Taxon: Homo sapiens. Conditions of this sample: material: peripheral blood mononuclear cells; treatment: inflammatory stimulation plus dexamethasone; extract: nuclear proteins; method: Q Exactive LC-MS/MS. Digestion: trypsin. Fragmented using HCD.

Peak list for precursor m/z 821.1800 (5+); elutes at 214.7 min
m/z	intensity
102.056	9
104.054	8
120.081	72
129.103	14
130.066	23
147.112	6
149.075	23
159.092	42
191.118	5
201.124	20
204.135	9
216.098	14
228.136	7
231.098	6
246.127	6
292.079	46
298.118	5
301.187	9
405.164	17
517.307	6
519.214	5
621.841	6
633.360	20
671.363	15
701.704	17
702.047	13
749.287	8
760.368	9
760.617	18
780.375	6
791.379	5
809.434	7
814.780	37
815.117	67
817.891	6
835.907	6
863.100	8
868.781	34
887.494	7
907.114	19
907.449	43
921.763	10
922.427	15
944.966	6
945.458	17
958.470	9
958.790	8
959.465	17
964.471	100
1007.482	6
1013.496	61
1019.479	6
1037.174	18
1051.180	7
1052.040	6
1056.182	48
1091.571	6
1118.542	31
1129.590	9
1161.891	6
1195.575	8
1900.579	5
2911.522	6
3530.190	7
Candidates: {"MC[Carbamidomethyl]INTEWGAFGDDGSLEDIRTEFDREIDRGSLNPGK selected as M+1": "90%"}
Intensity explained: 60% | Protein match: Hexokinase-1 (HK1, P19367) | Species: Homo sapiens | Residues the ladder does not order: M1-C2, T5-E6, G14-D18, I19-D24, R25-N33
Ions assigned: 147.112 (y1), 204.135 (y2), 301.187 (y3), 671.363 (y12 2+), 1052.040 (y18 2+), 701.704 (y18 3+), 868.781 (y23 3+), 907.114 (y24 3+), 945.458 (y25 3+), 964.471 (y26 3+), 1013.496 (y27 3+), 1037.174 (y28 3+), 1056.182 (y29 3+), 292.079 (b2), 405.164 (b3), 519.214 (b4), 749.287 (b6), 129.103 (y1-H2O), 201.124 (int. SL), 216.098 (int. NT), 228.136 (int. IN), 231.098 (int. TE), 102.056 (imm E), 104.054 (imm M), 120.081 (imm F), 159.092 (imm W), 907.449 (y24 3+ 13C)